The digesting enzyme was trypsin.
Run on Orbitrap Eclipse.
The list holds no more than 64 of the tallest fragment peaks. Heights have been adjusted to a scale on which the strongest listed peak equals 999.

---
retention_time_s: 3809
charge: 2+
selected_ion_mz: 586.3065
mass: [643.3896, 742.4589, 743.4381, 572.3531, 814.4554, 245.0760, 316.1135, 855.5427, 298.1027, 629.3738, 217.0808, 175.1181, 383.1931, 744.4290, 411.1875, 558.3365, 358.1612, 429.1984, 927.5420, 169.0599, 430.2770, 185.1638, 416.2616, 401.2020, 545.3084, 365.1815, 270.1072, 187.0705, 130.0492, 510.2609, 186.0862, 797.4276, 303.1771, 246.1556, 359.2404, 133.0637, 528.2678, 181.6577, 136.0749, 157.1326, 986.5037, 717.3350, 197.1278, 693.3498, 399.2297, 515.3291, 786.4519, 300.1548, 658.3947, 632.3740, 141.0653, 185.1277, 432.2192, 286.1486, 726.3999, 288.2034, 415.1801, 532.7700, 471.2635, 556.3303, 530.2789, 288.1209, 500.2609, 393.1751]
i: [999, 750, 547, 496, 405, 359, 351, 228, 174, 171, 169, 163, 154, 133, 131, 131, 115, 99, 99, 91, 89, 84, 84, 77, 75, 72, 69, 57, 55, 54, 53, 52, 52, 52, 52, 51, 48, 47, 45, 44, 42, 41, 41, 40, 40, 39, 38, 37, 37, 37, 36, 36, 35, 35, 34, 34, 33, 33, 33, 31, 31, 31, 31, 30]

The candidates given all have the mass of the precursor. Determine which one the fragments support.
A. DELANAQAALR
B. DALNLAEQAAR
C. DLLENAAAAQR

The answer is A.

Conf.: 99%
Ion assignments:
175.1181 → y1
217.0808 → a2
245.0760 → b2
288.2034 → y2
358.1612 → b3
359.2404 → y3
401.2020 → a4
411.1875 → b4-H2O
429.1984 → b4
430.2770 → y4
558.3365 → y5
629.3738 → y6
797.4276 → y8-NH3
814.4554 → y8
927.5420 → y9
Likely co-fragmented peptide: EGEIVAGVIQR (2+), giving b2 187.0705, y2 303.1771, b3 316.1135, y3 416.2616, y4 515.3291, b5 528.2678, y5 572.3531, y6 643.3896, y7 742.4589, y8 855.5427